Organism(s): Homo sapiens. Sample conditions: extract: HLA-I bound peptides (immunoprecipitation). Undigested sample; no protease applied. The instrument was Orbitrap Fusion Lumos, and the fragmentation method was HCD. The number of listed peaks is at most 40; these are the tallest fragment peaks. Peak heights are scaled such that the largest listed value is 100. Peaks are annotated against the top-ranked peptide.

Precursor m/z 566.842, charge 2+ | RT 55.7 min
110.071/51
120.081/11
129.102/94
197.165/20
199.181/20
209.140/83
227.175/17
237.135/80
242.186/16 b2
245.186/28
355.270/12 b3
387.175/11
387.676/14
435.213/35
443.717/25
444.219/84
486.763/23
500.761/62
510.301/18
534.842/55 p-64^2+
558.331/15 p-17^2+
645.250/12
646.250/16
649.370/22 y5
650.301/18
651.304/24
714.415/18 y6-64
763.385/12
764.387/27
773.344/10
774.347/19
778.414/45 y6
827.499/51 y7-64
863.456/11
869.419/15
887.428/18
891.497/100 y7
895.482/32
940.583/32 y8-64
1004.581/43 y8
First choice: KLLEIM(ox)TRI 99%
Mods: oxidation on M6; Chemical formula: C50H93N13O14S; Theoretical neutral mass: 1131.6686 Da; Matched intensity: 31%; Cleavages seen: 4 of 8; Source protein: Interferon-induced helicase C domain-containing protein 1 (IFIH1, Q9BYX4); Residues: 553-561; Measured neutral mass: 1131.669 Da; Residues the ladder does not order: I5-I9